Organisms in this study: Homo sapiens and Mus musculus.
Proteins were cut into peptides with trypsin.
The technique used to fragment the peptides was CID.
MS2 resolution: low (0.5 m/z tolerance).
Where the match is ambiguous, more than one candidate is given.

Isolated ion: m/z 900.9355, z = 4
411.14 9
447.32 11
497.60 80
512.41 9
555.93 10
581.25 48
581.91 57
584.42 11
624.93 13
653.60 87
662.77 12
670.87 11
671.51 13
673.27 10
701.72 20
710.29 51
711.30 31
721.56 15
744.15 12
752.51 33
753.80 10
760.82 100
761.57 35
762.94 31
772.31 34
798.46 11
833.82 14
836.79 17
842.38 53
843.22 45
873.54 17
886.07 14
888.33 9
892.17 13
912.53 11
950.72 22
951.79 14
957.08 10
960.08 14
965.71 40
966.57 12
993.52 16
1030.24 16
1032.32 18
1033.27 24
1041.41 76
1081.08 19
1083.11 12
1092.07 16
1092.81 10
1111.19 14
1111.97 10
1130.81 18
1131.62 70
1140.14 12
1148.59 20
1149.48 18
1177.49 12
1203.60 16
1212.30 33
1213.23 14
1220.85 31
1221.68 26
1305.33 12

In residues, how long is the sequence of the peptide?
32 residues in total.

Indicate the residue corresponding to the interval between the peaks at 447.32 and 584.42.
Gap of 137.10 observed, consistent with residue mass 137.06 for histidine (H).

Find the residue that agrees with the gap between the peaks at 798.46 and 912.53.
For a gap of 114.07, the match is asparagine (N), with residue mass 114.04.

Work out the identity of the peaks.
y14^2+	760.82
y12^2+	653.60
b18^2+	1041.41
y15^2+	842.38
y13^2+	710.29
b5-NH3 or y10^2+	581.25
y17^2+	965.71
b14^2+	772.31
y5	752.51
b22^2+	1220.85
b20^2+	1148.59
y8	993.52
y18^2+	1030.24
b13^2+	721.56
y30^3+	1111.19
y11^2+	624.93
b21^2+	1177.49
y3	584.42
b8	912.53
y2	447.32
b12^2+	670.87
b7	798.46

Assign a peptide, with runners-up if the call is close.
NRPETSLNQSNVTTEDMYTNGSPAPGSPAHAK[TMT6plex]
Match confidence: very high
Other candidates: none found

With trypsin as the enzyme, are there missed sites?
No missed cleavages.

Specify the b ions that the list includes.
b7, b8, b12, b13, b14, b18, b20, b21 and b22.

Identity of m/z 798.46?
Peak at m/z 798.46, assigned b7: the first 7 residues (NRPETSL), charge 1+.

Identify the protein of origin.
55 kDa erythrocyte membrane protein (Mpp1, P70290, Mus musculus), residues 31 to 62.